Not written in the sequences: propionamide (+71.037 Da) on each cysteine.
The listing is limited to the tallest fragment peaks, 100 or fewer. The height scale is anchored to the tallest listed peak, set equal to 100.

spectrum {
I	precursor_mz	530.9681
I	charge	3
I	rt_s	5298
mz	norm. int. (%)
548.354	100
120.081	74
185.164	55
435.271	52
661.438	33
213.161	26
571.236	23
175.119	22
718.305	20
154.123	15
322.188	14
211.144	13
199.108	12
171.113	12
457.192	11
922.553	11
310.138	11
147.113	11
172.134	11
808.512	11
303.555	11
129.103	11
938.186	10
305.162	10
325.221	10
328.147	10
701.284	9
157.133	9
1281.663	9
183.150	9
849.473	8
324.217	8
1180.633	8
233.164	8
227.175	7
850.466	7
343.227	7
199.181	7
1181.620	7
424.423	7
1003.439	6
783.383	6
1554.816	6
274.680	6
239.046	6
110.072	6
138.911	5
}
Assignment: VLPTEENFLLLFR
Estimated probability: 0.99
Other candidates: none
Molecular formula: C76H119N17O20
Calculated mass: 1589.8817 Da
Precursor mass error: +0.5 ppm
Bond coverage: 10 of 12
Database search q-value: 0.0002
Organism: Bos taurus
Precursor neutral mass: 1589.882 Da
Residues the ladder does not order: V1-L2
Fragment assignments:
ion	m/z
F immonium	120.08
int(PT-CO)	171.11
y(1)	175.12
int(LP-CO)	183.15
a(2)	185.16
int(PT)	199.11
int(LL-CO)	199.18
int(LP)	211.14
b(2)	213.16
int(LL)	227.18
y(4)++	274.68
y(2)-NH3	305.16
int(PTE-H2O)	310.14
y(2)	322.19
int(PTE)	328.15
y(3)	435.27
int(PTEE)	457.19
y(4)	548.35
int(PTEEN)	571.24
y(5)	661.44
int(PTEENF)	718.31
b(7)	783.38
y(6)	808.51
y(7)	922.55
y(9)	1180.63
y(10)	1281.66

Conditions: In terms of species, the sample is from Bos taurus. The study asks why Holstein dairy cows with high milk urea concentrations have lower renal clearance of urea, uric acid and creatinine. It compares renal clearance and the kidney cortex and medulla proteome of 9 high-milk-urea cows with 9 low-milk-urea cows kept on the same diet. Recorded for this sample: strain: German Holstein; material: kidney cortex and medulla; medium: total mixed ration, 15% crude protein. Proteins were cut into peptides with trypsin. Acquisition was done on Q Exactive HF.